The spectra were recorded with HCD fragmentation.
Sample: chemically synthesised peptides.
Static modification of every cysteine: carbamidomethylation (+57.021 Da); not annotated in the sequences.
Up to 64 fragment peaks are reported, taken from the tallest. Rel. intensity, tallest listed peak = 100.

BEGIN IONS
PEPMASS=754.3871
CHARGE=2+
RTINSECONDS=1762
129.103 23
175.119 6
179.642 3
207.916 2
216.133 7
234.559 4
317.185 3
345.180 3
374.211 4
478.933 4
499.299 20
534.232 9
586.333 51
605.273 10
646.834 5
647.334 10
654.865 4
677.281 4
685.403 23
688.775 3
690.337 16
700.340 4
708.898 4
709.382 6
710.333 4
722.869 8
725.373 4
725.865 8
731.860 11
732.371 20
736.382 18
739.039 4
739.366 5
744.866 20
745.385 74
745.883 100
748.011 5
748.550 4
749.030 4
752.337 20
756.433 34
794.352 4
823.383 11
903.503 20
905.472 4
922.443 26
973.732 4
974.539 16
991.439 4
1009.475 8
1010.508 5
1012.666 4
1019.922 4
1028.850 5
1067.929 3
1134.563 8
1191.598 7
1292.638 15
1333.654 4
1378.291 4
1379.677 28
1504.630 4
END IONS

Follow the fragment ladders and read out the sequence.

The precursor appears at m/z 754.3871 with charge 2+; its neutral mass is 1506.760 Da.

Starting from water plus a proton (19.018), the y series reads from the C-terminus:
y1 175.119: +156.101 = R
y(n) 499.299: +324.180 = a gap (residues unknown)
y(n) 586.333: +87.034 = S
y(n) 685.403: +99.070 = V
y(n) 756.433: +71.030 = A
y(n) 903.503: +147.070 = F
y(n) 974.539: +71.036 = A
y(n) 1134.563: +160.024 = C(+57.02)
y(n) 1191.598: +57.035 = G
y(n) 1292.638: +101.040 = T
y(n) 1379.677: +87.039 = S
Difference between MH+ and the last y ion: 128.09 = K

Start at 1.007 (a proton) and follow the b series from the N-terminus:
b2 216.133: +215.126 = perhaps K + S (order unknown)
b3 317.185: +101.052 = T
b4 374.211: +57.026 = G
b5 534.232: +160.021 = C(+57.02)
b6 605.273: +71.041 = A
b7 752.337: +147.064 = F
b8 823.383: +71.046 = A
b9 922.443: +99.060 = V
b10 1009.475: +87.032 = S
b(n) 1333.654: +324.179 = a gap (residues unknown)
What is left from the last b ion to MH+ less water: 156.10 = R

Result: KSTGCAFAVS(324.179 Da)R, incomplete where a mass is shown.

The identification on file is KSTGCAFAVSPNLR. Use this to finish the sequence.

PNL weighs 324.180, for the gap of 324.179.
The peptide's calculated mass is 1506.761 Da.

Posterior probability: 99%
Marked peaks: 175.119: y1 | 216.133: b2 | 317.185: b3 | 374.211: b4 | 499.299: y4 | 534.232: b5 | 586.333: y5 | 605.273: b6 | 646.834: y12^2 | 685.403: y6 | 690.337: y13^2 | 745.385: p-H2O^2 | 745.883: p-NH3^2 | 752.337: b7 | 756.433: y7 | 823.383: b8 | 903.503: y8 | 922.443: b9 | 974.539: y9 | 1009.475: b10 | 1134.563: y10 | 1191.598: y11 | 1292.638: y12 | 1333.654: b13 | 1379.677: y13